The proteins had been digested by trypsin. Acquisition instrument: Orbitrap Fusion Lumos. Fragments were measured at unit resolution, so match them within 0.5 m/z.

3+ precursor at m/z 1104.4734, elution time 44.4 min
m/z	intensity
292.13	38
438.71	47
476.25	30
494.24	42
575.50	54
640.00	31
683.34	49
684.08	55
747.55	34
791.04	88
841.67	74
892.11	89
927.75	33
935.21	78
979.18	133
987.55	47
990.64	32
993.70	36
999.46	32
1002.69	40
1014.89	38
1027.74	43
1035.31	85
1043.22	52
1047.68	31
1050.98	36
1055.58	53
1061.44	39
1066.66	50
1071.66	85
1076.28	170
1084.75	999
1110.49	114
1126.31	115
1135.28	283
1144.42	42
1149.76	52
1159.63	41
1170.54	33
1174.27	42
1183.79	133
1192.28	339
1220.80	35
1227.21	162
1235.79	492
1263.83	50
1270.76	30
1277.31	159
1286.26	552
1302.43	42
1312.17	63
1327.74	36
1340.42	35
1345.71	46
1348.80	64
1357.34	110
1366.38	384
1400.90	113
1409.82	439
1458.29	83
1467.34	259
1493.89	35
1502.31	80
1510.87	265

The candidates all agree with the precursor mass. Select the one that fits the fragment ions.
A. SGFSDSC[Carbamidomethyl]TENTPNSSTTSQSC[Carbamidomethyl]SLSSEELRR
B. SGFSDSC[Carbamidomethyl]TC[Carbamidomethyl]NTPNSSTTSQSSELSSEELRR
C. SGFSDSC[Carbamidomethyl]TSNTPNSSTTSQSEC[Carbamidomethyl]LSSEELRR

C

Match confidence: very high, 99%
Annotated peaks: 1084.75: y19++, 1286.26: y23++, 1235.79: y22++, 1409.82: y25++, 1366.38: y24++, 1192.28: y21++, 1135.28: y20++, 1510.87: y27++, 1467.34: y26++, 1277.31: y23-H2O++, 979.18: y17++, 1126.31: b11-H2O+ or y20-H2O++, 1400.90: y25-H2O++, 1357.34: y24-H2O++, 892.11: y15++, 791.04: y13++, 1458.29: y26-H2O++, 575.50: y9++, 1149.76: y9+, 1043.22: b10+, 683.34: y11++, 438.71: y7++, 494.24: b5+, 1144.42: b11+, 292.13: b3+, 1493.89: y12+, 747.55: y12++, 640.00: y10++, 476.25: b5-H2O+